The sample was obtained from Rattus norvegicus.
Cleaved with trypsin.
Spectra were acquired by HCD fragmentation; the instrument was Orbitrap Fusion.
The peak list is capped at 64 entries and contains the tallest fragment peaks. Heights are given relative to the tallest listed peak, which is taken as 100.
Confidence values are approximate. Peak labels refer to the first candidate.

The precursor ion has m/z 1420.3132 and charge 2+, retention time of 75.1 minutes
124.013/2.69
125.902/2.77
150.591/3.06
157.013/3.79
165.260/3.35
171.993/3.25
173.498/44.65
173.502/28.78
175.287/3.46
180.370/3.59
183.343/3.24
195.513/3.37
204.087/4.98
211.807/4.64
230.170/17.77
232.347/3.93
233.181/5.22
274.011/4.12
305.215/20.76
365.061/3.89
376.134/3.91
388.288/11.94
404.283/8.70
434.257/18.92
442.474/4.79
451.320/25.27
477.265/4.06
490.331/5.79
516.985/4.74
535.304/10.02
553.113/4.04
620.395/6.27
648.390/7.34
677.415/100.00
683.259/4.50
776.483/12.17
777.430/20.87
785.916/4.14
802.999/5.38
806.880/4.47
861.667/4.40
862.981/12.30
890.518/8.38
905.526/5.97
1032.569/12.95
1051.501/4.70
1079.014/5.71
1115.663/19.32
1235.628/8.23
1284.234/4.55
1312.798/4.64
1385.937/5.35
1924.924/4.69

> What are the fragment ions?
305.215 (intact tag), 434.257 (b(1)), 451.320 (y(1)), 490.331 (int. GK(+304.21)), 535.304 (b(2)), 620.395 (a(3)), 648.390 (b(3)), 677.415 (y(3)), 776.483 (y(4)), 777.430 (b(4)), 802.999 (y(9)++), 862.981 (b(10)++), 890.518 (b(5)), 905.526 (y(5)), 1032.569 (b(13)++), 1115.663 (y(7)), 1235.628 (b(8))

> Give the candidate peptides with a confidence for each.
(+304.21)-ETIELTEDGK(+304.21)PLEVPEK(+304.21) (confidence 0.99)

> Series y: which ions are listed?
y1, y3, y4, y5, y7 and y9.

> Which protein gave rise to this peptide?
Vesicular glutamate transporter 2 (Slc17a6, Q9JI12), residues 39 to 55.

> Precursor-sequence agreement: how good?
The m/z calculates to 1420.3097, so the error is +2.5 ppm.